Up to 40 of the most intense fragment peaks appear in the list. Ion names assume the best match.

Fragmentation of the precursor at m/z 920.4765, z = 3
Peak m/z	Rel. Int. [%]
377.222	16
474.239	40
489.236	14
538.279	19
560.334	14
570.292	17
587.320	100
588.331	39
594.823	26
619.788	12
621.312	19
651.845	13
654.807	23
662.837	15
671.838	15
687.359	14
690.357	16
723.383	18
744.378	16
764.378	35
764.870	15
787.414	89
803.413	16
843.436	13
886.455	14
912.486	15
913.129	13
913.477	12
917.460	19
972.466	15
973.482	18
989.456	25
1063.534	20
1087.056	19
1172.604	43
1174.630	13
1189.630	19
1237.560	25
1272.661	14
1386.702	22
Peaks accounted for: none made
Peptide: unknown
Observed mass: 2758.408 Da

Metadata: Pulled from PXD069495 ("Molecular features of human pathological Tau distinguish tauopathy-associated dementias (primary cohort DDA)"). Species sampled: Homo sapiens. Experimental condition: material: cerebral cortex; clinical group: chronic traumatic encephalopathy; extract: sarkosyl-insoluble fraction. Digestion was done with trypsin. The peptides were measured on timsTOF Pro.